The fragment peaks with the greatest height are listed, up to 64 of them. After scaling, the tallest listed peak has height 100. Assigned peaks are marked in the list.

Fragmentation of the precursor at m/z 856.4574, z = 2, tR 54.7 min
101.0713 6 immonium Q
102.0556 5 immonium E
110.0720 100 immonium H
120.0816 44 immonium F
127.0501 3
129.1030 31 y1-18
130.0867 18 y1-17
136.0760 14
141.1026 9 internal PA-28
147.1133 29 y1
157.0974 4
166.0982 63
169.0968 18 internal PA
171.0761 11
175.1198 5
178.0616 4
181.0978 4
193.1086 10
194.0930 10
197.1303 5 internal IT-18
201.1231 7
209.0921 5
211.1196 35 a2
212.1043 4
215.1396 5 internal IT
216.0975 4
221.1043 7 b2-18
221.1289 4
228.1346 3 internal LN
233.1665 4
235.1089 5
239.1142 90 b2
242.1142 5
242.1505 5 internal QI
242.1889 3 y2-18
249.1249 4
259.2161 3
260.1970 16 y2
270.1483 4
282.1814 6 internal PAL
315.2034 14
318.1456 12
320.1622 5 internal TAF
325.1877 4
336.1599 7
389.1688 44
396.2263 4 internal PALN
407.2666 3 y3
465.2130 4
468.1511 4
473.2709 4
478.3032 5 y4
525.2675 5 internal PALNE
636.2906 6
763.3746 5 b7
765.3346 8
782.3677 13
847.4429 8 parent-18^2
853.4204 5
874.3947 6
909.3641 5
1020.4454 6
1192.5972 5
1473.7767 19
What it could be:
* HTPALNEEQITAFLK [very high, 99%]
Mods: none
Calculated monoisotopic mass: 1710.8941 Da
Backbone bonds with an ion: 6 of 14
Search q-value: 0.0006
Source protein: DEAD box helicase DbpA/CsdA RNA-binding domain-containing protein (HMPREF9195_01777, A0AA87NLF7)

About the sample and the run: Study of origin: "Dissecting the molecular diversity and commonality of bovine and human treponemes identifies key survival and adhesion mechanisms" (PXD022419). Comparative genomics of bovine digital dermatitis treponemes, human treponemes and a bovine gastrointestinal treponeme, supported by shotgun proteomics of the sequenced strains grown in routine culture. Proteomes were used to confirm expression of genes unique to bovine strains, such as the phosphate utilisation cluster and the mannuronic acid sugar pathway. enzyme=trypsin. Instrument for these spectra: Q Exactive.